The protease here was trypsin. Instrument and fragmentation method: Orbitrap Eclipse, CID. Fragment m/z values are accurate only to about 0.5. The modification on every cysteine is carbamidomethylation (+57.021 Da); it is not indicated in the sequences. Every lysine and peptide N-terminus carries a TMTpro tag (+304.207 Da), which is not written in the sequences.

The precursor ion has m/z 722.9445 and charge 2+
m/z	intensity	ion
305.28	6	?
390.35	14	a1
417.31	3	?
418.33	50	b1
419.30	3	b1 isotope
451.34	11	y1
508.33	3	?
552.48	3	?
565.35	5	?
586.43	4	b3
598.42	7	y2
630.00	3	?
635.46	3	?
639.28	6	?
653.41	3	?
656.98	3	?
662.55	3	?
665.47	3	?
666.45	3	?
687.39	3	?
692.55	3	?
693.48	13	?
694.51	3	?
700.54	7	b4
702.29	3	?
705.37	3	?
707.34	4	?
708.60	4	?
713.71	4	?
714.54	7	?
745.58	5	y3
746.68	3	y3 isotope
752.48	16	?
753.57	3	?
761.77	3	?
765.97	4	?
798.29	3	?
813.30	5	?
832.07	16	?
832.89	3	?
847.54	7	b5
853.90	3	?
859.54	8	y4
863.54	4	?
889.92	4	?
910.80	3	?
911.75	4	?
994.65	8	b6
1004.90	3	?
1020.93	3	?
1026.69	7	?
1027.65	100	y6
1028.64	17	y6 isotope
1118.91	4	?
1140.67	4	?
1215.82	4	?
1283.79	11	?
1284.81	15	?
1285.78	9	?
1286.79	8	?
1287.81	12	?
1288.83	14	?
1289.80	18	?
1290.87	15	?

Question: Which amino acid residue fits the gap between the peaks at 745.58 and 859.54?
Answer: gap=113.96; residue=asparagine (N); residue mass=114.04

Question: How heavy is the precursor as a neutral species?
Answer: From (m/z − 1.00728) × 2 we get 1443.874 Da.

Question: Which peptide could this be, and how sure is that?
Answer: LPANFFK
Conf.: 90%
Runners-up: nothing close